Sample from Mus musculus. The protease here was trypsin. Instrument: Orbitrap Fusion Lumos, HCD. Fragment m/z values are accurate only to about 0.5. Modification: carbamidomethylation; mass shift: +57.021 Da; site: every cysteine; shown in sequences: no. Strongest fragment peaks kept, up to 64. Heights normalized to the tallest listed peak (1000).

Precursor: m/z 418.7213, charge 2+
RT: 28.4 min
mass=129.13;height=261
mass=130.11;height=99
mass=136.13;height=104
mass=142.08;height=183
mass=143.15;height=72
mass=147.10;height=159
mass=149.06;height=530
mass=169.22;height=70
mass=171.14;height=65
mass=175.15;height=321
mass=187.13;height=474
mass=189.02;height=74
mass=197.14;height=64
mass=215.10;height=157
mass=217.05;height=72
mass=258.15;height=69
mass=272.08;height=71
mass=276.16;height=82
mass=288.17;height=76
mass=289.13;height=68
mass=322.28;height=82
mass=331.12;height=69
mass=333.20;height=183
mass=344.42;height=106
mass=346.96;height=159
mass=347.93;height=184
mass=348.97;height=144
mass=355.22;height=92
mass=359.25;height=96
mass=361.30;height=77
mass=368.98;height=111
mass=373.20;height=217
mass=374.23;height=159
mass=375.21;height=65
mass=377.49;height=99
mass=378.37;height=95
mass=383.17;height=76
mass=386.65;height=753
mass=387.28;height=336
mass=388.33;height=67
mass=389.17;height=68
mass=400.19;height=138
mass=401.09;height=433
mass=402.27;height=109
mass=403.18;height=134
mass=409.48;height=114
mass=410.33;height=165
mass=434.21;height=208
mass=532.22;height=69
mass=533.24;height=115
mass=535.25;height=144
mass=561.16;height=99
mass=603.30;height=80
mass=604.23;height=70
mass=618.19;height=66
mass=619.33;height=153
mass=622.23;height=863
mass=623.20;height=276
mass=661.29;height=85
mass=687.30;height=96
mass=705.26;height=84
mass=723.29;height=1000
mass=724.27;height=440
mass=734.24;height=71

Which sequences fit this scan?
1. ITSTTGEK [99%]

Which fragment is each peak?
- 147.10: y1
- 276.16: y2
- 333.20: y3
- 434.21: y4
- 535.25: y5
- 622.23: y6
- 723.29: y7
- 215.10: b2
- 403.18: b4
- 561.16: b6
- 129.13: y1-H2O
- 258.15: y2-H2O
- 197.14: b2-H2O
- 187.13: a2
- 533.24: a6
- 623.20: y6 13C
- 724.27: y7 13C

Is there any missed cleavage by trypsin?
Missed sites: 0.

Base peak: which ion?
m/z 723.29 is identified as y7, representing the last 7 residues (TSTTGEK), charge 1+.